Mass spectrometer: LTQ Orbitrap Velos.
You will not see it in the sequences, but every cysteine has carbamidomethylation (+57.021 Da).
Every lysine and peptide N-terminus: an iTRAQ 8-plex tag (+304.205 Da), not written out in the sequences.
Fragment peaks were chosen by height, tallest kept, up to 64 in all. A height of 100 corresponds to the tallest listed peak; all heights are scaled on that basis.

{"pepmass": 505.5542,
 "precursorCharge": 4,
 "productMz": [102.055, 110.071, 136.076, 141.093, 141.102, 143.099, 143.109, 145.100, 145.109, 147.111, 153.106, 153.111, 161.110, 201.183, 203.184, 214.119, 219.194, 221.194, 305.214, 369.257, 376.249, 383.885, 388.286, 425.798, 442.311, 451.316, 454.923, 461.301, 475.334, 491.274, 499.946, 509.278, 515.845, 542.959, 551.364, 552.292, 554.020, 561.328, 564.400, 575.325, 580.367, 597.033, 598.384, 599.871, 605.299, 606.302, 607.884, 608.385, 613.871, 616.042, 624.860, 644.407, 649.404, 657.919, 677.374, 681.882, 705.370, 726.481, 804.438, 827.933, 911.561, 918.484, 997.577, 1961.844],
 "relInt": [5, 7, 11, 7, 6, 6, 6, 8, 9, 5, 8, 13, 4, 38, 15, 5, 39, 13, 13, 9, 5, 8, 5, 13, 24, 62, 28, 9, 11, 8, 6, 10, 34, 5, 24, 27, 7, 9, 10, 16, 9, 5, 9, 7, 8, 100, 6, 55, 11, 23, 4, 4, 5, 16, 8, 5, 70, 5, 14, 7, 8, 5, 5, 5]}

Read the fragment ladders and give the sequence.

The uncharged mass of the precursor at m/z 505.5542 (4+) is 2018.188 Da.

b ions in order from the N-terminus, measured from a proton (1.007):
b1 376.249: +375.242 = A with the terminal +304.21
b2 491.274: +115.025 = D
b3 606.302: +115.028 = D
b4 705.370: +99.068 = V
b5 804.438: +99.068 = V
b6 918.484: +114.046 = N
Step from the last b ion to MH+ less water: 1082.70 = an unread stretch

Result: ADDVVN<1082.70>, incomplete where a mass is shown.

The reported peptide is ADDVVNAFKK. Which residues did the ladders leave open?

1082.70 = AFK[+304.2054]K[+304.2054] (calculated 1082.706)
Whole peptide: calculated 2018.193 Da, measured 2018.188.

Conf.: secure, 99%
Ion assignments: 451.316 y1, 442.311 y2++, 515.845 y3++, 551.364 y4++, 608.385 y5++, 657.919 y6++, 376.249 b1, 491.274 b2, 606.302 b3, 705.370 b4, 804.438 b5, 918.484 b6, 599.871 y5-NH3++, 649.404 y6-NH3++, 677.374 a4, 214.119 internal-VN, 580.367 internal-FK, 305.214 intact tag